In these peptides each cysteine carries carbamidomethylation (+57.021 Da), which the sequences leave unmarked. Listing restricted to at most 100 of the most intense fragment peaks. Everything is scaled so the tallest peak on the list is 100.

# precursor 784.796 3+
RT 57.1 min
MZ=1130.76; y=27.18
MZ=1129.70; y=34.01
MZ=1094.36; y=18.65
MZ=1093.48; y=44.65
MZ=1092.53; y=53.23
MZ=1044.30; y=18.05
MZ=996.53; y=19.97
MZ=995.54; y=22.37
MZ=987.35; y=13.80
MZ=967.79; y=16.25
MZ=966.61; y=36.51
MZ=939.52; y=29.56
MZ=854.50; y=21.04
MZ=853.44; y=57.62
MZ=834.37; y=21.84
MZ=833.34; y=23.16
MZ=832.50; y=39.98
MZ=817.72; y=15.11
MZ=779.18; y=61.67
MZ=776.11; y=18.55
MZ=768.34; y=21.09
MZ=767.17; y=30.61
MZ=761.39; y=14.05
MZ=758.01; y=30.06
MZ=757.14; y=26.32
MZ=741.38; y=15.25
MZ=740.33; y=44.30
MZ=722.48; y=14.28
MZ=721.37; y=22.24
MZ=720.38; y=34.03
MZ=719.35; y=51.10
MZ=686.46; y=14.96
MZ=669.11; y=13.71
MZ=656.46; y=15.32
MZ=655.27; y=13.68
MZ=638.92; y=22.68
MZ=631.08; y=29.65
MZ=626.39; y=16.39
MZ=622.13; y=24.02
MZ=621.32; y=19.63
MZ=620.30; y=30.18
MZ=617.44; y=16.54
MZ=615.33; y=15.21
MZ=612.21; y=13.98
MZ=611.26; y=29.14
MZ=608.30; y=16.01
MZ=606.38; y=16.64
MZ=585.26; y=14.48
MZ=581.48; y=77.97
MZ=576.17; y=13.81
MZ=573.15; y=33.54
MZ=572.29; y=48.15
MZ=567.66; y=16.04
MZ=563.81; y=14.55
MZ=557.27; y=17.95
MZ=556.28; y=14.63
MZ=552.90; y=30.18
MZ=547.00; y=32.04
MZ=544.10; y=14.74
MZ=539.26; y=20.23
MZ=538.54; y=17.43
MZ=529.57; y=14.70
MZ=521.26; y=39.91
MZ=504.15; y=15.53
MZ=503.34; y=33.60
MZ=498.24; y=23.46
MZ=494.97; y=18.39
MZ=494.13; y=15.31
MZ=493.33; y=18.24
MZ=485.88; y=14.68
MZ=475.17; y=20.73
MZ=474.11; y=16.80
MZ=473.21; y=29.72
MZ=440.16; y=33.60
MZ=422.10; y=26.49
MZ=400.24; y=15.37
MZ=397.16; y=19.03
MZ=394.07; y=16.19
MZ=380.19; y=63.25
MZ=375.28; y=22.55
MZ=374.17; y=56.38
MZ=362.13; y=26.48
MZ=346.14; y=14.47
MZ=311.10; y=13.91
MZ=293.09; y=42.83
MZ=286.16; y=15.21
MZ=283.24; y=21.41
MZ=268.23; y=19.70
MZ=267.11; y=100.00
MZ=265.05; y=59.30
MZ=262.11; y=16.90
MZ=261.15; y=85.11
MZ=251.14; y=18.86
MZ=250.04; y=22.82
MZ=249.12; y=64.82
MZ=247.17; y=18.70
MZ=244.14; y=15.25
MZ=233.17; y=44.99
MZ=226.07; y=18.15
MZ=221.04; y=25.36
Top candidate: EHILLSK[Butyryl]NVGVPYIVVFLNK
Confidence: 80%
Not ruled out: other [20%]
Labelled peaks: [(267.11, "b2+"), (261.15, "y2+"), (581.48, "b10++"), (380.19, "b3+"), (374.17, "y3+"), (1092.53, "y9+"), (719.35, "y6+"), (1093.48, "y9+ isotope"), (832.50, "y7+"), (521.26, "y4+"), (503.34, "b8++ or y4-H2O+"), (547.00, "y9++"), (552.90, "b9++"), (620.30, "y5+"), (631.08, "b11++"), (362.13, "b3-H2O+"), (833.34, "y7+ isotope"), (995.54, "y8+"), (247.17, "b4++"), (493.33, "b4+"), (606.38, "b5+"), (244.14, "y2-NH3+"), (817.72, "b14++"), (987.35, "y17++")]

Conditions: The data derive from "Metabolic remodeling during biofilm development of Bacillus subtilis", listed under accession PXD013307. Biological source: Bacillus subtilis subsp. subtilis NCIB 3610 = ATCC 6051 = DSM 10. The sample: strain: NCIB 3610; material: pellicle biofilm cells; time: 32 h. Proteins were digested with trypsin. Which fragmentation method? HCD. Fragment tolerance: 0.5 m/z.